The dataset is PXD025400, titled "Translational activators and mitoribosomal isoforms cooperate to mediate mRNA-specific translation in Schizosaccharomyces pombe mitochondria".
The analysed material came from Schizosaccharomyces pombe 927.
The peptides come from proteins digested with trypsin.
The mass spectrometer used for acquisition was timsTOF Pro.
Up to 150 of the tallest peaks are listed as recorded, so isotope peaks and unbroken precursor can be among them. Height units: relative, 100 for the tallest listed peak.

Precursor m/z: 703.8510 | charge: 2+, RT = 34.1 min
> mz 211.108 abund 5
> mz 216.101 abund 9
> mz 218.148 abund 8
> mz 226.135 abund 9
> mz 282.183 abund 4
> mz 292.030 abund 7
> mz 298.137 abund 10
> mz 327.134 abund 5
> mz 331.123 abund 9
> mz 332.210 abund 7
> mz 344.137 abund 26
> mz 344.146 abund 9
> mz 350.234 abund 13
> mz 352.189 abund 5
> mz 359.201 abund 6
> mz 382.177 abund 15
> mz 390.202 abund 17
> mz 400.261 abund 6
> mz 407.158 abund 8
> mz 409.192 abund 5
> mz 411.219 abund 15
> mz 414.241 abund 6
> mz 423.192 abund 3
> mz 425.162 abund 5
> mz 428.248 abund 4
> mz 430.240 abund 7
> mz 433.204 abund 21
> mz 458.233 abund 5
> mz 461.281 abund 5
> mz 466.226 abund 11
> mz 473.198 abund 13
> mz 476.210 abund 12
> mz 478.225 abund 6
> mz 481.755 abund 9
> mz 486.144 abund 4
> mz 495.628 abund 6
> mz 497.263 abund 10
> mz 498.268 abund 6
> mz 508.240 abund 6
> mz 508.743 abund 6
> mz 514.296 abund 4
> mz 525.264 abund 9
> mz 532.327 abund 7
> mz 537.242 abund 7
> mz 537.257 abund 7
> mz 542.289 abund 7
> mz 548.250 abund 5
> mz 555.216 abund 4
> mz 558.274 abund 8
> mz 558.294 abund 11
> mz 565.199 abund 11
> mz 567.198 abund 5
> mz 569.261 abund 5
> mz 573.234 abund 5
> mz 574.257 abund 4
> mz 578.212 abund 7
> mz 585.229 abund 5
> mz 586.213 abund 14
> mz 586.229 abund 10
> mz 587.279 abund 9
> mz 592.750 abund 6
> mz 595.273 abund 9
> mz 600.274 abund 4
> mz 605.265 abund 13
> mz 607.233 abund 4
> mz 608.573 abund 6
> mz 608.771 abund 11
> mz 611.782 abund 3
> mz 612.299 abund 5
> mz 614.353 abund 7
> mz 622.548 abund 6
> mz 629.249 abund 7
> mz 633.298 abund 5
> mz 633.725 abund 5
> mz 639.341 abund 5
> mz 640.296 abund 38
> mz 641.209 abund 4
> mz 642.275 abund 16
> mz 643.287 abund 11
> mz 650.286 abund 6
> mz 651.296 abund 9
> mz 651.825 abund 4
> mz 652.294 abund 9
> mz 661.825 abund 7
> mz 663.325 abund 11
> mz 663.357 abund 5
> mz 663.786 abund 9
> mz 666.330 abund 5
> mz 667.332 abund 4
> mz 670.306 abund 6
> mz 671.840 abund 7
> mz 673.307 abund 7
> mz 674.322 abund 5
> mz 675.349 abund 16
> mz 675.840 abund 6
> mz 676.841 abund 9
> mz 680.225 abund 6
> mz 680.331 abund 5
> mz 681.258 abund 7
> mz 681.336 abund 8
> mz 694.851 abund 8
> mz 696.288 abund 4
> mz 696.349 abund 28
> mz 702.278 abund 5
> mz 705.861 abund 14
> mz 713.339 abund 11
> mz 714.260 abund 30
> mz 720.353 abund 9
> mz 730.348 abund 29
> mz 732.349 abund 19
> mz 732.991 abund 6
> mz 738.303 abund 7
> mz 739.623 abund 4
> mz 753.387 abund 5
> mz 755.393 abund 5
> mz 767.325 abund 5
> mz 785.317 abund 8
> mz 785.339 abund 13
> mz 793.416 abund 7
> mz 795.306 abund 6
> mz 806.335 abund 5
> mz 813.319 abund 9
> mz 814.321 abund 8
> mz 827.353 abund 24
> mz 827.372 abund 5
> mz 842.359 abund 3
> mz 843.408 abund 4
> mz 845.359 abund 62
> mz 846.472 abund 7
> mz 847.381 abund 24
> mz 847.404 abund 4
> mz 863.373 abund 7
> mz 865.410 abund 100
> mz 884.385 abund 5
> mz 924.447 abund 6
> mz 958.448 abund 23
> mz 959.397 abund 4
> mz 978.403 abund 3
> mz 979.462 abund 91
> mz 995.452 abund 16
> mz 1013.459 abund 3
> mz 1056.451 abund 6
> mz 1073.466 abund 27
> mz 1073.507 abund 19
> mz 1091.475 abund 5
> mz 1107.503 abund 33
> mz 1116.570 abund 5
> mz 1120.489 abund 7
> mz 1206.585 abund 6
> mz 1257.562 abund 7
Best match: TVVQNPQYSNEK - firm
Mods: none
Share of listed intensity explained: 25%
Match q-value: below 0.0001
Taxon: Schizosaccharomyces pombe
Residues whose order the peaks leave open: T1-V2, Y8-S9, N10-K12
Fragment assignments: 282.183 [b3-H2O] | 390.202 [y3] | 411.219 [b4-NH3] | 428.248 [b4] | 433.204 [y7++] | 525.264 [b5-NH3] | 542.289 [b5] | 595.273 [y10-NH3++] | 639.341 [b6] | 640.296 [y5] | 694.851 [parent-H2O++] | 847.381 [y7-H2O] | 865.410 [y7] | 979.462 [y8] | 1107.503 [y9] | 1206.585 [y10]